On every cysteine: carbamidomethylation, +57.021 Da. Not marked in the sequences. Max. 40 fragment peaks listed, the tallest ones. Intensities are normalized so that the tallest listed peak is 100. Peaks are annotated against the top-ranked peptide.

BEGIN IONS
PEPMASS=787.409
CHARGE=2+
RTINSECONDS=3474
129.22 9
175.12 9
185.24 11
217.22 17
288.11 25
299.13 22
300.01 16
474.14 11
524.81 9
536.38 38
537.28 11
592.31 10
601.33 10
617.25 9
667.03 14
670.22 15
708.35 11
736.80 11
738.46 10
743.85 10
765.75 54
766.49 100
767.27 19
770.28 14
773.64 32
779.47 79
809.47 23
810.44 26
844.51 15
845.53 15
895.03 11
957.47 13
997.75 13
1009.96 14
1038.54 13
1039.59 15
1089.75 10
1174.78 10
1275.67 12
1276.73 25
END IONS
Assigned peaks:
mz,ion
129.22,y1-H2O
217.22,b2
288.11,b3
617.25,b6
743.85,y15++
773.64,y8
844.51,y9
957.47,y10
1039.59,b11-H2O
Proposed sequence: SEALTDLAGAQGIEAK (high)
Modified residues: none
Theoretical neutral mass: 1572.7995 Da
Share of listed intensity explained: 18%
Bonds covered: 6 of 15
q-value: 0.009
From protein: Xanthine dehydrogenase (BK022_16680, A0A1S1P3K5)
Taxon: Methylorubrum extorquens
Observed mass: 1572.803 Da

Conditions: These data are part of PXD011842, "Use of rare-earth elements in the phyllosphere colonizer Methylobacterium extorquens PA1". The sample comes from Methylorubrum extorquens PA1. Sample details: strain: PA1; material: bacterial cells; setting: in planta (Arabidopsis thaliana phyllosphere). The digestion used trypsin. Acquisition: HCD on Orbitrap Fusion. The fragment scans are low resolution (about ±0.5 m/z).